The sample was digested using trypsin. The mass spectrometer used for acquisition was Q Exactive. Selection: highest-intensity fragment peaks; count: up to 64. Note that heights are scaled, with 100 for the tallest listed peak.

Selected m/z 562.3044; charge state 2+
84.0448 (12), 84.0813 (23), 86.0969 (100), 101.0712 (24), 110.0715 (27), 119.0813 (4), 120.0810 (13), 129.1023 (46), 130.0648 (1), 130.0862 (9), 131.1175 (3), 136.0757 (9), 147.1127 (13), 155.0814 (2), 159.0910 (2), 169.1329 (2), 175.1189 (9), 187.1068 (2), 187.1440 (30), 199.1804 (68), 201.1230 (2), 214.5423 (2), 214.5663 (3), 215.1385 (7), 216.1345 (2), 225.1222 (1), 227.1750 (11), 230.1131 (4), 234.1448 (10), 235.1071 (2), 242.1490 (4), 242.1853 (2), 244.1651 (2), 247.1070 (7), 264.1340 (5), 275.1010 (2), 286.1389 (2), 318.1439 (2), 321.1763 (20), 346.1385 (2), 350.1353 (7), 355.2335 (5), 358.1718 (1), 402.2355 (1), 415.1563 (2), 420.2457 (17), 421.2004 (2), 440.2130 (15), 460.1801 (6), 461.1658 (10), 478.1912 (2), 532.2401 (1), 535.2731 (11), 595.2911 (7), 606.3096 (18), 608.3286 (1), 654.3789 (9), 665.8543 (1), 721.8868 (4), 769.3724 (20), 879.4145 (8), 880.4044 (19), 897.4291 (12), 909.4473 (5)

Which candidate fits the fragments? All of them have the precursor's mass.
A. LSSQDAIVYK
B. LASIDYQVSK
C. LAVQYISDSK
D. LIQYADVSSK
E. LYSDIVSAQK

The answer is D, LIQYADVSSK.

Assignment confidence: 99%
Explained peaks: 84.04 Q-NH3 immonium, 84.08 K-NH3 immonium, 86.10 L/I immonium, 101.07 Q immonium, 129.10 y1-H2O+, 130.09 y1-NH3+, 136.08 Y immonium, 147.11 y1+, 187.11 int VS, 199.18 a2+, 216.13 y2-H2O+, 227.18 b2+, 234.14 y2+, 235.11 int YA, 242.15 int IQ, 286.14 int ADV, 321.18 y3+, 350.14 int YAD, 355.23 b3+, 402.24 y4-H2O+, 420.25 y4+, 440.21 y8-H2O++, 478.19 int QYAD, 535.27 y5+, 606.31 y6+, 769.37 y7+, 879.41 y8-H2O+, 880.40 y8-NH3+, 897.43 y8+